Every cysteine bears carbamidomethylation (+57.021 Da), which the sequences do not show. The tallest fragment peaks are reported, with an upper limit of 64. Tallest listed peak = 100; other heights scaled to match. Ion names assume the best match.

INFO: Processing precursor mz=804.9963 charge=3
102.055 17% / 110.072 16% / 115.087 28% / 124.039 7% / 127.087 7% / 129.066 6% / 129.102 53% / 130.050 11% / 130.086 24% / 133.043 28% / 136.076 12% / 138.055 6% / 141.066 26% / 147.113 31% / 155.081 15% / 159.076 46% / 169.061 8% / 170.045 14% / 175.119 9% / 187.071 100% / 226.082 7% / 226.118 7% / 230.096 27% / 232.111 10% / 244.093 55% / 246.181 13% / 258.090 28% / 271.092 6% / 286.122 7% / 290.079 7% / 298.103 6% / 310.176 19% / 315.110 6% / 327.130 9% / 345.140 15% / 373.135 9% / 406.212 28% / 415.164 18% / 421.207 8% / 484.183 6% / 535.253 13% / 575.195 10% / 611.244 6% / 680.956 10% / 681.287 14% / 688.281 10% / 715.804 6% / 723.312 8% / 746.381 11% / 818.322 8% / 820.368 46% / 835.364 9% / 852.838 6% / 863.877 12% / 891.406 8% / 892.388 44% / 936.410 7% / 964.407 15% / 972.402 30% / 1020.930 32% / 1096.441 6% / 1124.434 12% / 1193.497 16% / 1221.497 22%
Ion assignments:
187.071  b2
244.093  b3
129.102  y1-H2O
159.076  a2
820.368  y7
892.388  y18++
1020.930  y20++
147.113  y1
972.402  y19++
133.043  imm. C(cam)
406.212  y3
258.090  internal PC
230.096  internal PC-CO
130.086  y1-NH3
415.164  internal PGME
102.055  imm. E
155.081  internal PG
345.140  a4
246.181  y2
535.253  y4
136.076  imm. Y
863.877  y17++
575.195  internal PGMEC
835.364  y16++
373.135  b4
169.061  b2-H2O
891.406  y8
723.312  y6
226.118  internal APG
226.082  b3-H2O
290.079  internal EC
127.087  internal PG-CO
286.122  internal PGM
315.110  internal PCG
129.066  internal GA
Potential peptides: {"GEGEPCGGGGAGRGYCAPGMECVK": "99%"}
Modifications: only the fixed ones; Formula: C95H149N31O35S4; Monoisotopic mass: 2411.9715 Da; Bonds covered: 14 of 23; Protein match: Insulin-like growth factor-binding protein 7 (IGFBP7, Q16270); Taxon: Homo sapiens; Observed mass: 2411.967 Da

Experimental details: Biological source: Homo sapiens. Experimental condition: material: cell culture supernatant; extract: secreted protein fraction; treatment: interleukin 1-beta; method: data-dependent LC-MS/MS, Q Exactive, label-free. Enzymatic digestion was performed using trypsin. Fragmentation type: HCD.